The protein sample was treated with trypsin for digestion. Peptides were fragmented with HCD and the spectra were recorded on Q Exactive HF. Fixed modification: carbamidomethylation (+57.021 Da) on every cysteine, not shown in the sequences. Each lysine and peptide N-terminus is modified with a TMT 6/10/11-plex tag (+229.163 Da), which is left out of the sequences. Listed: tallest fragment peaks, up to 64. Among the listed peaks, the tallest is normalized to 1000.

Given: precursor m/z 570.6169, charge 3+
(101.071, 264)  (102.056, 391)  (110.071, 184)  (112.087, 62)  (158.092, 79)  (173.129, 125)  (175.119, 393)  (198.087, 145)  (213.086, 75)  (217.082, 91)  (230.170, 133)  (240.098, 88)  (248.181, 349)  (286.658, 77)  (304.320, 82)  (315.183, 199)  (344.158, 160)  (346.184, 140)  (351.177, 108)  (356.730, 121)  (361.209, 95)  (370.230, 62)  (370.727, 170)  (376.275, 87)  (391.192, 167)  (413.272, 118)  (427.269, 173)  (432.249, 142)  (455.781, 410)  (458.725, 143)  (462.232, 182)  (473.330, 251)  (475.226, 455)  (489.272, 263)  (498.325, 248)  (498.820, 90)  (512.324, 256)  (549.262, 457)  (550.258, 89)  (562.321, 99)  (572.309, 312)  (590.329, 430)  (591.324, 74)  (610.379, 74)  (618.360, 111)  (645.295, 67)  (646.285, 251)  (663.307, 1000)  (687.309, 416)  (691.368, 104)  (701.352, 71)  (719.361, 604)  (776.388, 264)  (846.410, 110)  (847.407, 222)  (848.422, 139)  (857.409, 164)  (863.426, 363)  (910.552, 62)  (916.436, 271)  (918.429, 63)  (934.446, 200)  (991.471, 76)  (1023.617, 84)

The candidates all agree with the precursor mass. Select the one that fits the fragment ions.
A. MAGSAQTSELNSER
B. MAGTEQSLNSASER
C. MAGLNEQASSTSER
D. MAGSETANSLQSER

B. Matched b and y ion counts: 5 for A, 14 for B, 5 for C and 7 for D.

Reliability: 99%
Marked peaks:
101.07 imm(Q)
102.06 imm(E)
112.09 imm(R-NH3)
158.09 y(1)-NH3
175.12 y(1)
217.08 int SE
230.17 cleaved tag
361.21 b(1)
391.19 y(3)
432.25 b(2)
462.23 y(4)
489.27 b(3)
549.26 y(5)
572.31 b(4)-H2O
645.30 y(6)-H2O
646.29 y(6)-NH3
663.31 y(6)
691.37 a(5)
701.35 b(5)-H2O
719.36 b(5)
776.39 y(7)
846.41 y(8)-NH3
847.41 b(6)
863.43 y(8)
916.44 b(7)-H2O
934.45 b(7)
991.47 y(9)